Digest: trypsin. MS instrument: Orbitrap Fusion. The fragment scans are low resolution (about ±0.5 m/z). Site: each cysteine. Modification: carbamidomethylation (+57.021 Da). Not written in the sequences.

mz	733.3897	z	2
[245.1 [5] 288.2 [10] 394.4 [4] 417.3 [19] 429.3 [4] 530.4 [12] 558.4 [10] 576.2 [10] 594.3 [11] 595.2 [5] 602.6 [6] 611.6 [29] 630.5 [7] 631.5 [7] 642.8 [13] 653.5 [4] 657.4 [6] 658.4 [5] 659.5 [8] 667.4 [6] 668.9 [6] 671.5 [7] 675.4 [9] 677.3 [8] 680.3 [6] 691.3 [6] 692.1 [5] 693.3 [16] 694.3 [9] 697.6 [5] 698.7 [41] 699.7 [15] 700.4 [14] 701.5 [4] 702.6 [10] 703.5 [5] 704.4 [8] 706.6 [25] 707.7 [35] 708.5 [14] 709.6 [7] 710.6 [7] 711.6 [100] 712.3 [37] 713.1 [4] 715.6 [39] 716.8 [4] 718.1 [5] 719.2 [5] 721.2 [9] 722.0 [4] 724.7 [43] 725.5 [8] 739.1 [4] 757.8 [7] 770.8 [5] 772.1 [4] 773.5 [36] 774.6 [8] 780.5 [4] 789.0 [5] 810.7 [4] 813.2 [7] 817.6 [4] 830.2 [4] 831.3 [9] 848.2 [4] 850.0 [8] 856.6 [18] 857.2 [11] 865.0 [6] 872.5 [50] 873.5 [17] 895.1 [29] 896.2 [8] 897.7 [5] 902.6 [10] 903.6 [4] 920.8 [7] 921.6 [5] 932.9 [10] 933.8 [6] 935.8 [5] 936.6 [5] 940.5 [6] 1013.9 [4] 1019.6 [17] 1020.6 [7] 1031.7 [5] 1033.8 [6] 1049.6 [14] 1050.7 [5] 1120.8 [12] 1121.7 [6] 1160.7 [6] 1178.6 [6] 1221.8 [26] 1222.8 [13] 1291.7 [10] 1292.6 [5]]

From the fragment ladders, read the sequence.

Precursor m/z = 733.3897, charge = 2+, neutral mass = 1464.765 Da.

Reading from the C-terminal end, the y series starts at water plus a proton (19.018):
y2 288.2: +269.2 = maybe L/I + R; order not shown
y3 417.3: +129.1 = E
y4 530.4: +113.1 = L/I
y5 659.5: +129.1 = E
y6 773.5: +114.0 = N
y7 872.5: +99.0 = V
y8 1019.6: +147.1 = F
y9 1120.8: +101.2 = T
y10 1221.8: +101.0 = T
Mass difference, last y ion to MH+: 244.0 = maybe D + E, or F + P, or L/I + M, or M(+15.99) + P; order not shown

b ladder (N-terminus first), start = proton (1.007):
b2 245.1: +244.1 = maybe D + E, or F + P, or L/I + M, or M(+15.99) + P; order not shown
b? 594.3: +349.2 = maybe W + Y; order not shown
b? 693.3: +99.0 = V
b? 1049.6: +356.3 = residues not identified by this step
b? 1178.6: +129.0 = E
b? 1291.7: +113.1 = L/I
Taking water and the last b ion from MH+ leaves 156.1 = R

Putting the steps together: (244.1 Da)TTFVNELELR. This is not a full sequence. L is written for L/I.

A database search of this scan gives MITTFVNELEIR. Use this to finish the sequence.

Gap 244.1 -> MI (244.125)
The peptide's calculated mass is 1464.765 Da.

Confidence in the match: 0.99
Fragment assignments:
y2	288.2
y3	417.3
y4	530.4
y5	659.5
y6	773.5
y7	872.5
y8	1019.6
y9	1120.8
y10	1221.8
y10++	611.6
b2	245.1
b5	594.3
b6	693.3
b9	1049.6
b10	1178.6
b11	1291.7
b4-H2O	429.3
b6-H2O	675.4
b9-H2O	1031.7
b10-H2O	1160.7
p-H2O++	724.7
b5 13C	595.2
b6 13C	694.3
y6 13C	774.6
y7 13C	873.5
y8 13C	1020.6
b9 13C	1050.7
y9 13C	1121.7
y10 13C	1222.8
b11 13C	1292.6